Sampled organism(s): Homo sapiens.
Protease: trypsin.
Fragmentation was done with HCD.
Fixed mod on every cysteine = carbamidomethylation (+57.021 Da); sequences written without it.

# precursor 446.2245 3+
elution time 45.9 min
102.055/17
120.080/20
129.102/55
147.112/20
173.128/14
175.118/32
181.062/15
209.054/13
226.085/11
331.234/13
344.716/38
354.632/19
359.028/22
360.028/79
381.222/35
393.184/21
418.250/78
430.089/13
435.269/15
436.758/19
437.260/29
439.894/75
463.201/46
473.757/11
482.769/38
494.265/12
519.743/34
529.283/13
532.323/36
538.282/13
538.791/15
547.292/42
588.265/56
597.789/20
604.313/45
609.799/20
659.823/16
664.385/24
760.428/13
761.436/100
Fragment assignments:
y1 175.118
y3 435.269
y4 532.323
y5 2+ 344.716
y6 2+ 418.250
y7 2+ 482.769
y8 2+ 547.292
y9 2+ 604.313
y8-H2O 2+ 538.282
b2-H2O 226.085
a1 102.055
imm(F) 120.080
Candidates: {"Q[Deamidated]NEEFRPFIR": "fairly confident, 95%"}
PTMs: deamidation on Q1; Error: -4.1 ppm; Cleavages seen: 8 of 9; Taxon: Homo sapiens